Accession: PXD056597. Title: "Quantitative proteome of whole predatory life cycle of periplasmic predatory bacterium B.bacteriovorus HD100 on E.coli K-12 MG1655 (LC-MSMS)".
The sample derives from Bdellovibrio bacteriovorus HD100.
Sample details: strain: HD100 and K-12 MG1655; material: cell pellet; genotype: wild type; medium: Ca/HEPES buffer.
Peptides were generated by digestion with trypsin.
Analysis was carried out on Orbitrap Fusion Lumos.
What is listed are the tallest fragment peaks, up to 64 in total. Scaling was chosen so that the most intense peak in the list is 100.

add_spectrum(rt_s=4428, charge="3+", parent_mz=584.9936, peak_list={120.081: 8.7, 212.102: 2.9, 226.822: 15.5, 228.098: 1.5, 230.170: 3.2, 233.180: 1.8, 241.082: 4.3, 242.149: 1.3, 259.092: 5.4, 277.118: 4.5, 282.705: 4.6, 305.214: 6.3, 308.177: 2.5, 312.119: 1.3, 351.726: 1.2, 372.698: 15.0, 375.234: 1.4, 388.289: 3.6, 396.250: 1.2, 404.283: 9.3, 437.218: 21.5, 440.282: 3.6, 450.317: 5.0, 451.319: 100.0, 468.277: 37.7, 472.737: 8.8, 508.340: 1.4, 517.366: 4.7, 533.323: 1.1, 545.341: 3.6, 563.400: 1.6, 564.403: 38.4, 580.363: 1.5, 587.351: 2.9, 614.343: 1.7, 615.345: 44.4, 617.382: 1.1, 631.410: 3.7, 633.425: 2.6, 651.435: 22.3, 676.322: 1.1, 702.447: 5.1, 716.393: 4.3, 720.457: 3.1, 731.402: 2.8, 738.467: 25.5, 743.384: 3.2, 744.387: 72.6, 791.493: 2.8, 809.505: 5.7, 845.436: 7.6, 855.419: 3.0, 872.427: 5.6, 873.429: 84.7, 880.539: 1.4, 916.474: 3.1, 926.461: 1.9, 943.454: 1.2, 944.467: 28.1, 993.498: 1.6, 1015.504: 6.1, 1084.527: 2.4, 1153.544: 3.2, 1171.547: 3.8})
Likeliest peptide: (+304.21)-YFEEAASSLK(+304.21) (almost certain, 99%)
Calculated mass: 1751.9591 Da; Precursor error: -0.1 ppm; Explained intensity: 79%; Backbone bonds with an ion: 9 of 9; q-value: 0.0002; Source protein: Glutamine--fructose-6-phosphate aminotransferase [isomerizing] (glmS, Q6MHW0); Residues: 473-482
Fragment ions: 451.32 is y(1); 564.40 is y(2); 282.71 is y(2)^2; 651.44 is y(3); 738.47 is y(4); 809.51 is y(5); 880.54 is y(6); 468.28 is b(1); 615.35 is b(2); 744.39 is b(3); 873.43 is b(4); 944.47 is b(5); 1015.50 is b(6); 633.43 is y(3)-H2O; 720.46 is y(4)-H2O; 791.49 is y(5)-H2O; 396.25 is y(5)-H2O^2; 855.42 is b(4)-H2O; 926.46 is b(5)-H2O; 1084.53 is b(7)-H2O; 1171.55 is b(8)-H2O; 440.28 is a(1); 587.35 is a(2); 716.39 is a(3); 845.44 is a(4); 916.47 is a(5); 241.08 is EE-H2O internal; 259.09 is EE internal; 277.12 is FE internal; 120.08 is immonium F; 305.21 is intact tag